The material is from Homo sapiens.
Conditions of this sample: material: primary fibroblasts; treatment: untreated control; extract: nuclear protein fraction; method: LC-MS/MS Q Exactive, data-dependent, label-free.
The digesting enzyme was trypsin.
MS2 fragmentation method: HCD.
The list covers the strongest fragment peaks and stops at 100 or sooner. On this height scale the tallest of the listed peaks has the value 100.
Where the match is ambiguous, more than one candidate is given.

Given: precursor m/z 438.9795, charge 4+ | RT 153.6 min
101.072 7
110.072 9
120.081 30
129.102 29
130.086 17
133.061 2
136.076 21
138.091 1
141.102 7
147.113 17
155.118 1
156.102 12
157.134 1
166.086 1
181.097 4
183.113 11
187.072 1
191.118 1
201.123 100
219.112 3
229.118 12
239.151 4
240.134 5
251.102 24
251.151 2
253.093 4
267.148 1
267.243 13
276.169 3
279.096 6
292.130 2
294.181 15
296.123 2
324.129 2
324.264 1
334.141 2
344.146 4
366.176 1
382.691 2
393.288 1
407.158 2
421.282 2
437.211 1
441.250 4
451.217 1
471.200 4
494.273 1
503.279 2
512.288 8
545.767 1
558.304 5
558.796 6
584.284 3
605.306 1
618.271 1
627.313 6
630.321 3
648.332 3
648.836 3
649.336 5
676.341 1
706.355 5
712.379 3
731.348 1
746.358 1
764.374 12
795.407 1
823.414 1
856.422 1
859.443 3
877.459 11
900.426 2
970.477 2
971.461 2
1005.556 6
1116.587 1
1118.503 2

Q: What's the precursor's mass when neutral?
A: It comes to 1751.889 Da, via (m/z − 1.00728) × 4.

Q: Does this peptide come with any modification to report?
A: Modifications to report: none.

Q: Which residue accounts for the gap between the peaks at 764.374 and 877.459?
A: The observed gap, 113.085, agrees with the residue mass of leucine or isoleucine (L/I), 113.084.

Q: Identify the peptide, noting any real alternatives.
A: IDIDYQKLHDAFFK
How sure: 99%

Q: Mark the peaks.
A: imm(Q) at 101.072; imm(H) at 110.072; imm(F) at 120.081; y1-H2O at 129.102; y1-NH3 at 130.086; imm(Y) at 136.076; y1 at 147.113; int(DA) at 187.072; int(AF-CO) at 191.118; a2 at 201.123; int(AF) at 219.112; b2 at 229.118; int(DY-CO) at 251.102; int(LH) at 251.151; int(HD) at 253.093; y2-H2O at 276.169; int(DY) at 279.096; int(YQ) at 292.130; y2 at 294.181; int(HDA) at 324.129; int(DAF) at 334.141; int(DID) at 344.146; int(LHD) at 366.176; y6++ at 382.691; int(DYQ) at 407.158; y3 at 441.250; int(HDAF) at 471.200; y8-H2O++ at 494.273; y8++ at 503.279; y4 at 512.288; y9-H2O++ at 558.304; y9-NH3++ at 558.796; y5 at 627.313; y10++ at 648.836; y10++ 13C at 649.336; y11++ at 706.355; y6-H2O at 746.358; y6 at 764.374; y7-H2O at 859.443; y7 at 877.459; y8 at 1005.556; y9-NH3 at 1116.587

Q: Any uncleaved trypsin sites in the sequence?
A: Yes, 1: after K7.

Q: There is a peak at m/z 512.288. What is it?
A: The m/z 512.288 peak is y4, meaning the last 4 residues (AFFK), charge 1+.

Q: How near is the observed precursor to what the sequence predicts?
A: Calculated m/z 438.9793 implies an error of +0.4 ppm.

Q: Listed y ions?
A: y1, y2, y3, y4, y5, y6, y7, y8, y10 and y11.